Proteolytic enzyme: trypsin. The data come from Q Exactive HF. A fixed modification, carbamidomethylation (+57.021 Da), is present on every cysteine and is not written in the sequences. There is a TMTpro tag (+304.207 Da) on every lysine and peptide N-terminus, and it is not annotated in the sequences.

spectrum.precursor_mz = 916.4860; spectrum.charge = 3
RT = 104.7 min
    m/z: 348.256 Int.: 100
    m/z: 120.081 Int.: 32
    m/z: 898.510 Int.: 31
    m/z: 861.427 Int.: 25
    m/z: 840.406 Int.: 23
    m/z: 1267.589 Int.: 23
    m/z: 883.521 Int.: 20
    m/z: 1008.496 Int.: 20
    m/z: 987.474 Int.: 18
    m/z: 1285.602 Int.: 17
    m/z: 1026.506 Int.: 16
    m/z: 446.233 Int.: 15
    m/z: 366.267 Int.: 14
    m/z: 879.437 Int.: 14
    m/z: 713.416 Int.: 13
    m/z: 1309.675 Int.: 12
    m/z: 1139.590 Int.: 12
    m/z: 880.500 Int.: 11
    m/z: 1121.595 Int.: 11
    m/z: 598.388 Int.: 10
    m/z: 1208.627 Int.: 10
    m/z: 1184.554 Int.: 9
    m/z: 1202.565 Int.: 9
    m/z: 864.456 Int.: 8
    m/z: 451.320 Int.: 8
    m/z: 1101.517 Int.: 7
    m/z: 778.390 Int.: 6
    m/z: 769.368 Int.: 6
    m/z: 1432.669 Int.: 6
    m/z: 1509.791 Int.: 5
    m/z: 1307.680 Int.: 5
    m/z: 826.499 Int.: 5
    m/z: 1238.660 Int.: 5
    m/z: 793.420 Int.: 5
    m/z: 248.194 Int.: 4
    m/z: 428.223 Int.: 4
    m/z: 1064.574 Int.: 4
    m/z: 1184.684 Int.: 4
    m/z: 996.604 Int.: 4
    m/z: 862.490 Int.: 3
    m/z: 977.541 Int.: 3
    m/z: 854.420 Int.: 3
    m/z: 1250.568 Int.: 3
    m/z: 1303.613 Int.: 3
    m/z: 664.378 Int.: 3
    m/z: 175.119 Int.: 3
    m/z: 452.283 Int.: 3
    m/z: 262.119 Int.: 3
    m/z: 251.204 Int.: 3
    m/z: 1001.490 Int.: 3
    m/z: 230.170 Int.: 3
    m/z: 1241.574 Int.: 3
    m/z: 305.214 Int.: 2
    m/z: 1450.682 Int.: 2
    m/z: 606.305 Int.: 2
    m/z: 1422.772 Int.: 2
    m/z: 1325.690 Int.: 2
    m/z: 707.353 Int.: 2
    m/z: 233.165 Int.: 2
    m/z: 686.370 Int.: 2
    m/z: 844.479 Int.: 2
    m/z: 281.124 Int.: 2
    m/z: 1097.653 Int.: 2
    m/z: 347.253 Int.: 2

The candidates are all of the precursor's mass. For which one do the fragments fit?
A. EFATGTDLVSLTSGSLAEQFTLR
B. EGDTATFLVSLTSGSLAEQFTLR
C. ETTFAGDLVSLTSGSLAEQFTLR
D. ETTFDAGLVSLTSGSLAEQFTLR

B, i.e. EGDTATFLVSLTSGSLAEQFTLR.

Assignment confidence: 99%
Fragment assignments: 175.119 y1 +R | 664.378 y5 | 793.420 y6 +E | 864.456 y7 +A | 977.541 y8 +L | 1064.574 y9 +S | 1121.595 y10 +G | 1208.627 y11 +S | 1309.675 y12 +T | 1509.791 y14 +SL | 606.305 b3 +EGD | 707.353 b4 +T | 778.390 b5 +A | 879.437 b6 +T | 1026.506 b7 +F | 1139.590 b8 +L | 1238.660 b9 +V | 1325.690 b10 +S | 861.427 b6-18 | 1008.496 b7-18 | 1307.680 b10-18 | 120.081 imm(F) | 305.214 whole tag